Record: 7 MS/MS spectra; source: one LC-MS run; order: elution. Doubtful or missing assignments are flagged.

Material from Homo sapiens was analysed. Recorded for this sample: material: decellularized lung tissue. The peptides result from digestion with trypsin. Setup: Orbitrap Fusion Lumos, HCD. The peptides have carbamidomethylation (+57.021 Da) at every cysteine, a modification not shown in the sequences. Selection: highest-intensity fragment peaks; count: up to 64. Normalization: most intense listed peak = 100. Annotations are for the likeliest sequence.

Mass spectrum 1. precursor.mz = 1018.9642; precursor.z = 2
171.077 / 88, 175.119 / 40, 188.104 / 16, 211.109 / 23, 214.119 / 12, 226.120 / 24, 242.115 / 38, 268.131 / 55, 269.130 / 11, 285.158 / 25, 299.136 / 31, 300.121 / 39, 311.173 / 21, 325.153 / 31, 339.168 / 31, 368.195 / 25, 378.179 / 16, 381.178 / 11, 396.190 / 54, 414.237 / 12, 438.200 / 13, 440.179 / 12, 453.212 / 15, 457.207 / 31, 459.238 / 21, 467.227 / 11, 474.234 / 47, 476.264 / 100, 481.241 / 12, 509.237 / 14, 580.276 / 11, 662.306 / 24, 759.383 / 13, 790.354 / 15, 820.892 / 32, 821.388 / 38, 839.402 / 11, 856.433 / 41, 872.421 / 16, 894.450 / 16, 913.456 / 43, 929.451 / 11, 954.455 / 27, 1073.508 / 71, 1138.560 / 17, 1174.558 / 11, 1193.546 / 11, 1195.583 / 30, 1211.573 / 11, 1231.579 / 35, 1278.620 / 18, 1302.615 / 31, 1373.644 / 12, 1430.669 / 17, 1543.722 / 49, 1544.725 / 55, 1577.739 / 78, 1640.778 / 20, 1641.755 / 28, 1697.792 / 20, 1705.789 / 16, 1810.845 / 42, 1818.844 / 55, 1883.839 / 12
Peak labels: y1 = 175.119, y4 = 476.264, y7 = 759.383, y8 = 856.433, y9 = 913.456, y11 = 1138.560, y12 = 1195.583, y16 = 1641.755, b3 = 268.131, b4 = 325.153, b5 = 396.190, b6 = 509.237, y4-NH3 = 459.238, y8-NH3 = 839.402, y13-CH4SO = 1278.620, y16-CH4SO = 1577.739, y19-CH4SO = 1818.844, b5-H2O = 378.179, a5 = 368.195, a6 = 481.241, internal P(+15.99)GA = 242.115, internal GAP(+15.99)G = 299.136, internal P(+15.99)GE = 300.121, internal PP(+15.99)GA = 339.168, internal PPGE = 381.178, internal PGEPG = 438.200
Putative IDs:
* GPP(+15.99)GAP(+15.99)GEM(+15.99)GPQGPPGEPGFR, probability 0.45
* GP(+15.99)PGAP(+15.99)GEM(+15.99)GPQGPPGEPGFR, probability 0.20
* none of these, probability 0.35

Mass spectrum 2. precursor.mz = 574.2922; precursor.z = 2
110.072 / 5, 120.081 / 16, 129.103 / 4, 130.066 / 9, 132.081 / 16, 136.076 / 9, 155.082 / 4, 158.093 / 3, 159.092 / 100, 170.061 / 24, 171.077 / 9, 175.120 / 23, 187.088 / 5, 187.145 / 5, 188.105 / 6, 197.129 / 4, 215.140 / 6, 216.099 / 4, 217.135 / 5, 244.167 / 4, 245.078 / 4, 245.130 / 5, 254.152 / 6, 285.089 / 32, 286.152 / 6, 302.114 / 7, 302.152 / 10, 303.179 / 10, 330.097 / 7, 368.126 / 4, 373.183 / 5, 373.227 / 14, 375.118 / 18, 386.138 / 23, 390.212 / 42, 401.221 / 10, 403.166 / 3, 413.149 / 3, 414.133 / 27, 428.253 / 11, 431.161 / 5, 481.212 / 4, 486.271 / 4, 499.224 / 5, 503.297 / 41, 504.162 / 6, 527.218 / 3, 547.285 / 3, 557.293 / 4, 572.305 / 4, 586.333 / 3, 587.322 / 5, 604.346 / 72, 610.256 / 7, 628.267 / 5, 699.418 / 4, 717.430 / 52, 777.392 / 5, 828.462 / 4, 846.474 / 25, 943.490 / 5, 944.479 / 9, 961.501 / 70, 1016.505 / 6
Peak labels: y1 = 175.120, y2 = 303.179, y3 = 390.212, y4 = 503.297, y5 = 604.346, y6 = 717.430, y7 = 846.474, y8 = 961.501, b2 = 302.114, b3 = 431.161, y1-NH3 = 158.093, y2-NH3 = 286.152, y3-NH3 = 373.183, y4-NH3 = 486.271, y5-H2O = 586.333, y5-NH3 = 587.322, y6-H2O = 699.418, y7-H2O = 828.462, y8-H2O = 943.490, y8-NH3 = 944.479, b3-H2O = 413.149, b3-NH3 = 414.133, b4-NH3 = 527.218, b5-NH3 = 628.267, a3 = 403.166, internal LT-CO = 187.145, internal SQ-CO = 188.105, internal LT-H2O = 197.129, internal LT = 215.140, internal SQ = 216.099, internal DQ(+0.98) = 245.078, imm. W = 159.092
Putative IDs:
* WDQ(+0.98)LTLSQR, probability 0.99

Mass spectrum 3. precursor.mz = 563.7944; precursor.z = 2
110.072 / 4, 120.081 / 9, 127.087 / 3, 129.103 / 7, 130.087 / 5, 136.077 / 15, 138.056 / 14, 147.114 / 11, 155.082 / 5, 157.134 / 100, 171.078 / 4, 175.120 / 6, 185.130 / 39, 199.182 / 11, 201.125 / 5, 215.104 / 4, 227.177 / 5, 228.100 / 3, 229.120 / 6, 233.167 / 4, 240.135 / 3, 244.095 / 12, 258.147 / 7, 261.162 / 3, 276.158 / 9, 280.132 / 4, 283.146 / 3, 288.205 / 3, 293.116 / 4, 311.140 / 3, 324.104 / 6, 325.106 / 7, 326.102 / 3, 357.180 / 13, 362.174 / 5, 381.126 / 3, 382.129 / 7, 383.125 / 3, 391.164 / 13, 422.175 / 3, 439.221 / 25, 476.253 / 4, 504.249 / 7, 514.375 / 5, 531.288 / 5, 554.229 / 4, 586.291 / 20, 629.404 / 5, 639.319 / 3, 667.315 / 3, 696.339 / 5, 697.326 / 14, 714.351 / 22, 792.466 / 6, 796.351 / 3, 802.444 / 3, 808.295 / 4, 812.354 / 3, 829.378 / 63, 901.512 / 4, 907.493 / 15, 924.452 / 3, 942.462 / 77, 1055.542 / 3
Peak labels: y1 = 147.114, y2 = 276.158, y3 = 439.221, y4 = 586.291, y5 = 714.351, y6 = 829.378, y7 = 942.462, y8 = 1055.542, b2 = 185.130, y1-H2O = 129.103, y1-NH3 = 130.087, y2-H2O = 258.147, y5-H2O = 696.339, y5-NH3 = 697.326, y6-NH3 = 812.354, y7-H2O = 924.452, a2 = 157.134, internal LL-CO = 199.182, internal LD-CO = 201.125, internal LL = 227.177, internal LD = 229.120, internal DQ = 244.095, internal FY-CO = 283.146, internal YE = 293.116, internal FY = 311.140, internal LDQ = 357.180, internal DQF = 391.164, internal LDQF = 504.249, internal DQFY = 554.229, imm. F = 120.081, imm. Y = 136.077
Putative IDs:
* ALLDQFYEK, probability 0.99

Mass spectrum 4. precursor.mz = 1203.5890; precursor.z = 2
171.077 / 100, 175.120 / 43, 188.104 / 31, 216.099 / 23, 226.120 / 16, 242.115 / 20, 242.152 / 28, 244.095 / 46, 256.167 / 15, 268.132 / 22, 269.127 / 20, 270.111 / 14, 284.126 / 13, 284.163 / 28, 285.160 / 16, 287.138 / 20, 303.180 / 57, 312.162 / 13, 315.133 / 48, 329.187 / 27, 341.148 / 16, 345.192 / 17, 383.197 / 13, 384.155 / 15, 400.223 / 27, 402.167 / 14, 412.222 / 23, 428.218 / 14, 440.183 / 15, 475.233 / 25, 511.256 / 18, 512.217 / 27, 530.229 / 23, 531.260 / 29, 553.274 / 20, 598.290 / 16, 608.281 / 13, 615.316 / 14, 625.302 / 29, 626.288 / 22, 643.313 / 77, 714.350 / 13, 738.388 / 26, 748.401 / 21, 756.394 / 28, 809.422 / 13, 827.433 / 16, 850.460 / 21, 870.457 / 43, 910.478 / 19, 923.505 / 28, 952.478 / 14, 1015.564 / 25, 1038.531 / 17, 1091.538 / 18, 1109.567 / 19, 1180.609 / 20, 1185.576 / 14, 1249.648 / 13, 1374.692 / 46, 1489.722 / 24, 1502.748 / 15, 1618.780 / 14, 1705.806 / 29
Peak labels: y1 = 175.120, y8 = 923.505, y9 = 1038.531, y10 = 1109.567, y11 = 1180.609, y13 = 1374.692, y14 = 1489.722, y16 = 1705.806
Putative IDs:
* GNTTTLISEN(+0.98)GHAADTLTATNFR, probability 0.85
* none of these, probability 0.15

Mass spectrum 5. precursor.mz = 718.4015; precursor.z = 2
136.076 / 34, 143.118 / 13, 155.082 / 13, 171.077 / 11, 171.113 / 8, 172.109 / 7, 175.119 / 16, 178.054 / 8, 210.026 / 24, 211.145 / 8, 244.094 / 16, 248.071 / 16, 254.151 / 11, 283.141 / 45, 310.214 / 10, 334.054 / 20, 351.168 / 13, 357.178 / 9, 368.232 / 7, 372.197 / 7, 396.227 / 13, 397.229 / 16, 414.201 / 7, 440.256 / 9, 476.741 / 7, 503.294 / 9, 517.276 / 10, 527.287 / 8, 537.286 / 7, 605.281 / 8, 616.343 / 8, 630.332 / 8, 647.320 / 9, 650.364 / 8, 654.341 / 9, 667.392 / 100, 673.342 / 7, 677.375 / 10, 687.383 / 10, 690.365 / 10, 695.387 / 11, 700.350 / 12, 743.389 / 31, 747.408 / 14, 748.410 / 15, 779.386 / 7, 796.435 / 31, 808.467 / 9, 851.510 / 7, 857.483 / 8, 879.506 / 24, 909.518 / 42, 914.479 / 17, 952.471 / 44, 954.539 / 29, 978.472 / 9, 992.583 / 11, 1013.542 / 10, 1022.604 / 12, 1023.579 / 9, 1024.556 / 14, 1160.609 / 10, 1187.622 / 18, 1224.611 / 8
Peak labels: y1 = 175.119, y7 = 667.392, y8 = 796.435, y9 = 909.518, y10 = 1022.604, b2 = 171.113, b4 = 414.201, b5 = 527.287, y7-NH3 = 650.364, y10-NH3++ = 503.294, a2 = 143.118, internal IDQ = 357.178, internal PGLGA = 396.227
Putative IDs:
* GIDQLLEPPGLGAR, probability 0.90

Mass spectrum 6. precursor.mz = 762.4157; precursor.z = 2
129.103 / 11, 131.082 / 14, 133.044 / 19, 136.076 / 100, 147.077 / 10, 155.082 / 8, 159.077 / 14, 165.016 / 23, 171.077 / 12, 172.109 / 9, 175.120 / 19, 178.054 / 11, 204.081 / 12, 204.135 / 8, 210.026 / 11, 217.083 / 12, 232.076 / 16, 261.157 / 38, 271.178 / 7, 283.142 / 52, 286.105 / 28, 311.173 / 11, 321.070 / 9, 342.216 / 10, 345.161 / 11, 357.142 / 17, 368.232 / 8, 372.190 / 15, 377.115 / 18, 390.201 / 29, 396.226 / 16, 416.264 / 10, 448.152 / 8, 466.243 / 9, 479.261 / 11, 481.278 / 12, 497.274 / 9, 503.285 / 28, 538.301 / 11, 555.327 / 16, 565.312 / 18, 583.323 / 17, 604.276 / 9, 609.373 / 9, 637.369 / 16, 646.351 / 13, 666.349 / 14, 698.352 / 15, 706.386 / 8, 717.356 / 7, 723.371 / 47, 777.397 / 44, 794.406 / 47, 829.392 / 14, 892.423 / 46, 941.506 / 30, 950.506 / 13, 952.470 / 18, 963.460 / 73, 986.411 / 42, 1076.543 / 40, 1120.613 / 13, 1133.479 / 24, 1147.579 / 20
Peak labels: y2 = 147.077, y12 = 941.506, b8 = 583.323, b13 = 950.506, b15 = 1120.613, b7-H2O = 466.243, b8-H2O = 565.312, a3 = 172.109, a8 = 555.327
Putative IDs:
* AGAGLGGVPGVGGLGVSAGA, probability 0.60
* none of these, probability 0.40

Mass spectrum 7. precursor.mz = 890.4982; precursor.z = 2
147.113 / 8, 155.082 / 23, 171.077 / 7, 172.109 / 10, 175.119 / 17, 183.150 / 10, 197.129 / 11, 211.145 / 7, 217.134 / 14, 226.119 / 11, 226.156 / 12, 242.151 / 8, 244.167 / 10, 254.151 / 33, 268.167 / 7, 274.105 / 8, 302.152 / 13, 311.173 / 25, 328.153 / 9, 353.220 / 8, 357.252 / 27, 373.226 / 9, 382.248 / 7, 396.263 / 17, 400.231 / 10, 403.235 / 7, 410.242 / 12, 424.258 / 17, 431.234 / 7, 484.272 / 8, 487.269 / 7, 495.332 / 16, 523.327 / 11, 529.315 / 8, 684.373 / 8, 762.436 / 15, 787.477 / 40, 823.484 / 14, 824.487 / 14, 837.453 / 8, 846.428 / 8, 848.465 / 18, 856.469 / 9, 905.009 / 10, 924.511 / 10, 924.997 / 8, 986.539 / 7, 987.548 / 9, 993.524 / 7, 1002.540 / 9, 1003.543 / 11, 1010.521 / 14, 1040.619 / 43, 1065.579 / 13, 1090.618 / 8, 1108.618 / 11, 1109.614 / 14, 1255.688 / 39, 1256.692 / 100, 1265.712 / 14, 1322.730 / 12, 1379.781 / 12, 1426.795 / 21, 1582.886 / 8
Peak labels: y1 = 147.113, y3 = 357.252, y7 = 787.477, y10 = 1040.619, y12 = 1265.712, y14 = 1379.781, b3 = 254.151, b11 = 993.524, a3 = 226.156, internal PLG = 268.167, internal GPF = 302.152, internal PLGY = 431.234
Putative IDs:
* VGPFGGPQPGVPLGYPIK, probability 0.90